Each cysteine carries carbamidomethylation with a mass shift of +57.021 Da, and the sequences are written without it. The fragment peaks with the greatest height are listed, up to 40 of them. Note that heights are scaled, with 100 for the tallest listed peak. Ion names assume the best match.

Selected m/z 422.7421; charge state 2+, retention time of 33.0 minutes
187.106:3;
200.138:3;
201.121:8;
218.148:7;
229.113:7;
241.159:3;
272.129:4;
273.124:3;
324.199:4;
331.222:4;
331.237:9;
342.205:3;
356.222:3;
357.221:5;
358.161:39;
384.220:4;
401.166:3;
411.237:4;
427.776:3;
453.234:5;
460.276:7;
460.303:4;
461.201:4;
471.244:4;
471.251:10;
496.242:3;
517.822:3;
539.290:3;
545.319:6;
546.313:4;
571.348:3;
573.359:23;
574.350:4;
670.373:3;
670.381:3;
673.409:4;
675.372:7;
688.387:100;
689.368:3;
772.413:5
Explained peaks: 218.148: y2 +AK, 331.237: y3 +L, 573.359: y5 +EI, 688.387: y6 +N[Deamidated], 272.129: b3 +GVN[Deamidated], 401.166: b4 +E, 200.138: y2-H2O, 201.121: y2-NH3, 670.381: y6-H2O, 496.242: b5-H2O, 358.161: internal N[Deamidated]EI, 471.244: internal N[Deamidated]EIL
Candidate: GVN[Deamidated]EILAK - 99%
Modifications: deamidation on N3
Formula: C37H65N9O13
Precursor mass error: -0.6 ppm
Explained intensity: 63%
Backbone bonds with an ion: 5 of 7
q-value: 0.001
Species: Candidatus Lokiarchaeum
Precursor neutral mass: 843.470 Da
Residues the ladder does not order: G1-V2, A7-K8

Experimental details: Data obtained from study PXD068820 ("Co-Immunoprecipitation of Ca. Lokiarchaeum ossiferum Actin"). The specimen is from Candidatus Lokiarchaeum ossiferum. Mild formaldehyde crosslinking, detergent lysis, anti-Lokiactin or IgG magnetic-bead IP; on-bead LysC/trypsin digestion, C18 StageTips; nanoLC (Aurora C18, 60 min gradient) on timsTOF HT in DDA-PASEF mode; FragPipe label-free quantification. Sample details: material: formaldehyde-crosslinked cell lysate; treatment: IgG beads (control); extract: immunoprecipitation, on-bead digest. Digestion of the proteins employed trypsin. Spectra from timsTOF HT.